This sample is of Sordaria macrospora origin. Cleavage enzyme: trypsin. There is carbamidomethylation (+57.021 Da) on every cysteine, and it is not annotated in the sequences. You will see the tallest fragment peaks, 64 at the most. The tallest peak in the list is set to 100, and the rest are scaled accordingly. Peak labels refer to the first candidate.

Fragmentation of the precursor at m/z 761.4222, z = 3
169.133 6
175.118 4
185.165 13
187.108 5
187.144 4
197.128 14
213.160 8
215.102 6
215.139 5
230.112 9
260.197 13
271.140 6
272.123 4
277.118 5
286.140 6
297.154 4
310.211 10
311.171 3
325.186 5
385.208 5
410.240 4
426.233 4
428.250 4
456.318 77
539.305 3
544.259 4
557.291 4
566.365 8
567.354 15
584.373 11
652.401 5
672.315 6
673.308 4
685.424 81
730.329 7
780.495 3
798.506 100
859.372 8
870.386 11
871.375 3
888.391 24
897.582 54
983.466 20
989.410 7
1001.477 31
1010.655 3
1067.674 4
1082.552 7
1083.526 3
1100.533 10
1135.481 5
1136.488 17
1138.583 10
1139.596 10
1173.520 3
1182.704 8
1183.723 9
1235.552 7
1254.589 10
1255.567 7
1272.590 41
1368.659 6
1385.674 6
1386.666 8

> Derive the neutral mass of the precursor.
The neutral mass is 2281.245 Da, from (m/z − 1.00728) × 3.

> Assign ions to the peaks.
260.197 y2
456.318 y4
584.373 y5
685.424 y6
798.506 y7
897.582 y8
1010.655 y9
1067.674 y10
1182.704 y11
428.250 b5
557.291 b6
672.315 b7
888.391 b9
1001.477 b10
1100.533 b11
1272.590 b13
1385.674 b14
567.354 y5-NH3
780.495 y7-H2O
297.154 b4-H2O
410.240 b5-H2O
870.386 b9-H2O
983.466 b10-H2O
1254.589 b13-H2O
169.133 int. PV-CO
185.165 int. LV-CO
187.108 int. VD-CO
187.144 int. TI-CO
197.128 int. PV
213.160 int. LV
215.102 int. VD
215.139 int. TI
230.112 int. TQ
272.123 int. VDG
286.140 int. DGL
310.211 int. PVI
325.186 int. QPV
385.208 int. LVDG
426.233 int. TQPV
1386.666 b14 13C

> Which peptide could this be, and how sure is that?
VGGTIEDSELVDGLVLTQPVIK, probability 99%

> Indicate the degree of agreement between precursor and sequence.
The calculated m/z comes out at 761.4212, for an error of +1.3 ppm.